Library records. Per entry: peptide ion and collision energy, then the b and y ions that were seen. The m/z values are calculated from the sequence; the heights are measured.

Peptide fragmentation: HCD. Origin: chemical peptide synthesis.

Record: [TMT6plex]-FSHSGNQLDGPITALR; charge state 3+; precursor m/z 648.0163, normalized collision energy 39
<pre>
{175.1190, 370} = y_1
{288.2030, 50} = y_2
{301.1684, 230} = b_3(2+)
{335.7159, 40} = y_6(2+)
{344.6844, 200} = b_4(2+)
{359.2401, 60} = y_3
{373.1952, 140} = b_5(2+)
{377.2386, 90} = b_1
{430.2166, 500} = b_6(2+)
{460.2878, 160} = y_4
{464.2707, 330} = b_2
{494.2459, 370} = b_7(2+)
{550.7880, 40} = b_8(2+)
{601.3296, 230} = b_3
{608.3014, 30} = b_9(2+)
{636.8121, 40} = b_10(2+)
{670.4246, 180} = y_6
{688.3616, 70} = b_4
{727.4461, 999} = y_7
{745.3831, 60} = b_5
{842.4730, 460} = y_8
{859.4260, 130} = b_6
{955.5571, 140} = y_9
{1083.6157, 30} = y_10
</pre>

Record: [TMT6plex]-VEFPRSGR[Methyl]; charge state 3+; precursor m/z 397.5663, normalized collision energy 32
<pre>
{167.0977, 10} = y_3(2+)
{189.1346, 110} = y_1
{245.1482, 10} = y_4(2+)
{246.1561, 60} = y_2
{293.6746, 120} = y_5(2+)
{329.2386, 250} = b_1
{333.1881, 350} = y_3
{367.2088, 749} = y_6(2+)
{429.7554, 60} = b_5(2+)
{431.7301, 150} = y_7(2+)
{458.2812, 999} = b_2
{473.2714, 40} = b_6(2+)
{501.7821, 40} = b_7(2+)
{586.3420, 30} = y_5
{605.3496, 290} = b_3
{862.4530, 20} = y_7
</pre>

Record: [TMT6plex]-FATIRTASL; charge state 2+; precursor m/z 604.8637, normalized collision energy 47
<pre>
{132.1019, 230} = y_1
{219.1339, 260} = y_2
{377.2386, 390} = b_1
{409.7579, 110} = b_5(2+)
{448.2757, 519} = b_2
{460.2818, 40} = b_6(2+)
{495.8003, 30} = b_7(2+)
{539.3163, 50} = b_8(2+)
{547.3198, 100} = y_5
{549.3234, 999} = b_3
{660.4039, 70} = y_6
{662.4075, 220} = b_4
{761.4516, 50} = y_7
{832.4887, 90} = y_8
</pre>

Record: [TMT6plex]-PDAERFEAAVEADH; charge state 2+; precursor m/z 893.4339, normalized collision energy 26
<pre>
{156.0768, 130} = y_1
{271.1037, 50} = y_2
{342.1408, 50} = y_3
{442.2499, 90} = b_2
{471.1834, 50} = y_4
{570.2518, 20} = y_5
{641.2889, 10} = y_6
{642.3297, 20} = b_4
{658.3458, 20} = b_10(2+)
{672.8126, 10} = y_12(2+)
{712.3260, 20} = y_7
{722.8671, 100} = b_11(2+)
{758.3857, 60} = b_12(2+)
{815.8992, 999} = b_13(2+)
{1074.5417, 20} = b_7
{1144.5382, 10} = y_10
{1145.5789, 10} = b_8
{1216.6160, 20} = b_9
{1315.6843, 40} = b_10
{1344.6179, 50} = y_12
{1444.7269, 40} = b_11
{1515.7640, 20} = b_12
{1630.7910, 60} = b_13
</pre>

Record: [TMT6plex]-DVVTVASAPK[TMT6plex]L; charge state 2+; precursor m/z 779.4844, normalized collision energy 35
<pre>
{345.1971, 549} = b_1
{444.2656, 569} = b_2
{543.3340, 579} = b_3
{586.4125, 999} = y_3
{644.3817, 410} = b_4
{657.4497, 250} = y_4
{743.4501, 340} = b_5
{744.4817, 529} = y_5
{814.4872, 450} = b_6
{815.5188, 539} = y_6
{901.5192, 270} = b_7
{914.5872, 230} = y_7
{1015.6349, 400} = y_8
{1114.7034, 260} = y_9
</pre>

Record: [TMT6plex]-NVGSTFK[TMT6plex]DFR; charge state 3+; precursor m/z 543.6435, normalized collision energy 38
<pre>
{175.1190, 160} = y_1
{322.1874, 999} = y_2
{344.2131, 110} = b_1
{443.2816, 50} = b_2
{500.3030, 40} = b_3
{587.3350, 30} = b_4
{593.8245, 40} = y_8(2+)
{596.8582, 50} = b_7(2+)
{643.3588, 30} = y_9(2+)
{654.3716, 789} = b_8(2+)
{688.3827, 30} = b_5
{727.9058, 50} = b_9(2+)
{835.4511, 10} = b_6
</pre>

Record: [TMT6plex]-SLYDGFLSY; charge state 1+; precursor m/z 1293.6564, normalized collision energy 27
<pre>
{317.2022, 60} = b_1
{430.2863, 140} = b_2
{593.3496, 190} = b_3
{708.3766, 999} = b_4
{765.3980, 160} = b_5
{864.3774, 10} = y_7
{912.4664, 529} = b_6
{1025.5505, 579} = b_7
{1112.5825, 340} = b_8
</pre>

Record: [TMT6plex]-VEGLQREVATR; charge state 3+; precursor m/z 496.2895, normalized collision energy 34
<pre>
{175.1190, 509} = y_1
{276.1666, 80} = y_2
{329.2386, 140} = b_1
{347.2037, 230} = y_3
{366.2116, 20} = y_6(2+)
{446.2722, 260} = y_4
{456.7769, 120} = b_6(2+)
{458.2812, 220} = b_2
{486.7829, 20} = y_8(2+)
{515.3027, 999} = b_3
{521.2982, 230} = b_7(2+)
{570.8323, 190} = b_8(2+)
{575.3148, 300} = y_5
{579.8149, 140} = y_10(2+)
{606.3509, 230} = b_9(2+)
{628.3867, 340} = b_4
{656.8748, 170} = b_10(2+)
{731.4158, 10} = y_6
{756.4453, 100} = b_5
{859.4744, 10} = y_7
{1158.6226, 20} = y_10
</pre>

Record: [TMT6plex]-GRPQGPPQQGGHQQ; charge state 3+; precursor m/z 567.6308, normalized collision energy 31
<pre>
{147.0764, 48} = y_1
{222.1500, 16} = b_2(2+)
{275.1350, 161} = y_2
{363.2164, 48} = b_5(2+)
{411.7428, 16} = b_6(2+)
{412.1939, 64} = y_3
{469.2154, 16} = y_4
{488.7334, 32} = y_9(2+)
{524.2985, 145} = b_8(2+)
{526.2368, 64} = y_5
{588.3278, 226} = b_9(2+)
{616.8385, 145} = b_10(2+)
{645.3492, 644} = b_11(2+)
{713.8787, 999} = b_12(2+)
{777.9080, 64} = b_13(2+)
{879.4067, 32} = y_8
{1289.6912, 32} = b_11
</pre>

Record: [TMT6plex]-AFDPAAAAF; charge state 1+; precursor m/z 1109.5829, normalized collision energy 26
<pre>
{301.2073, 40} = b_1
{448.2757, 70} = b_2
{547.2875, 60} = y_6
{563.3027, 999} = b_3
{660.3555, 20} = b_4
{731.3926, 130} = b_5
{802.4297, 270} = b_6
{873.4668, 320} = b_7
{944.5039, 300} = b_8
</pre>